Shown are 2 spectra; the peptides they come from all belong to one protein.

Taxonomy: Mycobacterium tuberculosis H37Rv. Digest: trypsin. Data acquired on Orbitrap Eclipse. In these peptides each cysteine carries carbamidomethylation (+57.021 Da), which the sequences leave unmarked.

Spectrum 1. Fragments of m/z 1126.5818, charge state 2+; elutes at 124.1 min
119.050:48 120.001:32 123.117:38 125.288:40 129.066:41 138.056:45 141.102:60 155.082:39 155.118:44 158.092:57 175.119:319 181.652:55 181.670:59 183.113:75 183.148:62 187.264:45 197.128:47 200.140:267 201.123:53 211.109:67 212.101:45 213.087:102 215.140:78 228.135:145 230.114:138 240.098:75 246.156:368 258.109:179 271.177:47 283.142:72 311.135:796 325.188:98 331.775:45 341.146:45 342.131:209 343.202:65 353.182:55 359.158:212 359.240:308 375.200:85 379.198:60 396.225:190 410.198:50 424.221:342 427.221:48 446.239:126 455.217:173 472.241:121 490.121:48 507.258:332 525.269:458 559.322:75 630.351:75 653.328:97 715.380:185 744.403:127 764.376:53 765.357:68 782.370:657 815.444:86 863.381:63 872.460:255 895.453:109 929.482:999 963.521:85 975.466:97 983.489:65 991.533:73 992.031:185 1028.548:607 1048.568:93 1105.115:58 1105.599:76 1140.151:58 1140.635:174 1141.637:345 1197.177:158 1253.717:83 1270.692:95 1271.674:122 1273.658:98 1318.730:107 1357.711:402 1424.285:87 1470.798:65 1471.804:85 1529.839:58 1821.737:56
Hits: {"(pyro)-QAQITQEISEIVGGANALAEAR": 0.99}
Peak assignments: 129.066 is int GA | 155.082 is a2 | 158.092 is y1-NH3 | 175.119 is y1 | 183.113 is int IS-H2O | 197.128 is int IT-H2O | 201.123 is int IS | 212.101 is int TQ-H2O | 215.140 is int IT | 230.114 is int TQ | 240.098 is int QE-H2O | 246.156 is y2 | 258.109 is int QE | 283.142 is a3 | 311.135 is b3 | 341.146 is int TQE-H2O | 359.158 is int TQE | 375.200 is y3 | 396.225 is a4 | 424.221 is b4 | 446.239 is y4 | 472.241 is int ITQE | 507.258 is b5-H2O | 525.269 is b5 | 559.322 is y5 | 653.328 is b6 | 744.403 is y7 | 782.370 is b7 | 815.444 is y8 | 872.460 is y9 | 895.453 is b8 | 929.482 is y10 | 1028.548 is y11 | 1141.637 is y12 | 1357.711 is y14 | 1470.798 is y15 | 1471.804 is y15 isotope

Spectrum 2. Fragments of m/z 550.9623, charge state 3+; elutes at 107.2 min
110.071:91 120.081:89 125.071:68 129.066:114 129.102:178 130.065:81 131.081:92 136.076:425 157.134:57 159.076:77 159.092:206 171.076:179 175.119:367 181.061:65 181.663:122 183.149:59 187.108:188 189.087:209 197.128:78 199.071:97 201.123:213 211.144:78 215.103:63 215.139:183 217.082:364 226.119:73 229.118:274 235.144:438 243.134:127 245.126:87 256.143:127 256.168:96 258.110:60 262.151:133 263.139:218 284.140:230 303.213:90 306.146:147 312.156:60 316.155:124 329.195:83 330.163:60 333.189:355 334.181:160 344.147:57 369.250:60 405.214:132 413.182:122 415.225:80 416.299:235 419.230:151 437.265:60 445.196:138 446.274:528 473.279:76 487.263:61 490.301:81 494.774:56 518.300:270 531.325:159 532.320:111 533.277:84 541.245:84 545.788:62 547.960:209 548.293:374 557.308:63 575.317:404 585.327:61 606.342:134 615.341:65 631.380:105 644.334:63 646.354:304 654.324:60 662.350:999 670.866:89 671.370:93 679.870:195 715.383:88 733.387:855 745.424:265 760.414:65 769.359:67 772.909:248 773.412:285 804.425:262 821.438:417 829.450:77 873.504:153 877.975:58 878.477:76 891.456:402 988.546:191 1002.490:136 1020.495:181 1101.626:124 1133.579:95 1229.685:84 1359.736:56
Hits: {"VYAALLESAASELASR": 0.99}
Peak assignments: 131.081 is int SA-CO | 136.076 is Imm-Y | 159.076 is int SA | 175.119 is y1 | 189.087 is int ES-CO | 199.071 is int ES-H2O | 215.139 is int LE-CO | 217.082 is int ES | 235.144 is a2 | 243.134 is int LE | 245.126 is b2-H2O | 256.168 is int AAL | 262.151 is y2 | 263.139 is b2 | 306.146 is int YAA | 333.189 is y3 | 334.181 is b3 | 369.250 is int AALL | 405.214 is b4 | 419.230 is int YAAL | 446.274 is y4 | 490.301 is a5 | 518.300 is b5 | 557.308 is y5-H2O | 575.317 is y5 | 631.380 is b6 | 644.334 is y6-H2O | 662.350 is y6 | 715.383 is y7-H2O | 733.387 is y7 | 804.425 is y8 | 829.450 is b8-H2O | 891.456 is y9 | 1002.490 is y10-H2O | 1020.495 is y10 | 1133.579 is y11

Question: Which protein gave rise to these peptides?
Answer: ATP synthase gamma chain (atpG, P9WPU9).

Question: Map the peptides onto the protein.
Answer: VYAALLESAASELASR (242-257), QAQITQEISEIVGGANALAEAR (284-305).

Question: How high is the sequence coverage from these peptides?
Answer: covered=38; length=305 residues; coverage=12%